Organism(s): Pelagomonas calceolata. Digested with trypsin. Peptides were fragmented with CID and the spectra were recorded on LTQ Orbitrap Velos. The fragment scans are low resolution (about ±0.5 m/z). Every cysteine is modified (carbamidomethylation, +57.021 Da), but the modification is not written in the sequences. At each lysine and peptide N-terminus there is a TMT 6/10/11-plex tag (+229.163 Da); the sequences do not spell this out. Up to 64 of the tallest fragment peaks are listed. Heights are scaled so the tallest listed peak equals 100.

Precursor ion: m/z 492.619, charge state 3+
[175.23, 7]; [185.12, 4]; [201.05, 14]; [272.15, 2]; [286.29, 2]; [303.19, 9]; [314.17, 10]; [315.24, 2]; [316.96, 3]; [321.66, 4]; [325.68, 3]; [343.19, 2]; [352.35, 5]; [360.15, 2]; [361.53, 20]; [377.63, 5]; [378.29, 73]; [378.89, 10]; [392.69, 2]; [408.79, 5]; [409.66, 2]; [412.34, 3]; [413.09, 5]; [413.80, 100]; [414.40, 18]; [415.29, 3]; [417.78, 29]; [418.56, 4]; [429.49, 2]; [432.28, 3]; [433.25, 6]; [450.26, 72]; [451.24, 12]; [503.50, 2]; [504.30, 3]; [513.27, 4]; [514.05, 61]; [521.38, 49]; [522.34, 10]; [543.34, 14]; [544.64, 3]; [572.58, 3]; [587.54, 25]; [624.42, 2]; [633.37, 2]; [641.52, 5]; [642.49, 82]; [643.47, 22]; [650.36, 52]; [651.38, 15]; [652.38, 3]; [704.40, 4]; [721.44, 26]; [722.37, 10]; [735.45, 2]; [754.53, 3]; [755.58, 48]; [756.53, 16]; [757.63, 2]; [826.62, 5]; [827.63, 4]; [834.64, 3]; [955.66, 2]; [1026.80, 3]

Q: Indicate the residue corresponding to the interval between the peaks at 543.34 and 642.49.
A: Delta = 99.15; match: valine (V) (residue mass 99.07).

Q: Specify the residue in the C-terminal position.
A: Arginine, i.e. R.

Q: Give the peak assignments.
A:
  175.23 y1
  303.19 y2
  450.26 y3
  521.38 y4
  650.36 y5
  325.68 y5++
  721.44 y6
  361.53 y6++
  834.64 y7
  417.78 y7++
  543.34 b3
  642.49 b4
  755.58 b5
  378.29 b5++
  826.62 b6
  413.80 b6++
  955.66 b7
  1026.80 b8
  514.05 b8++
  587.54 b9++
  286.29 y2-NH3
  432.28 y3-H2O
  433.25 y3-NH3
  504.30 y4-NH3
  633.37 y5-NH3
  704.40 y6-NH3
  624.42 b4-H2O
  451.24 y3 isotope
  522.34 y4 isotope
  643.47 b4 isotope
  651.38 y5 isotope
  722.37 y6 isotope
  756.53 b5 isotope

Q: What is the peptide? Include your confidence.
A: ELAVLAEAFQR (0.99)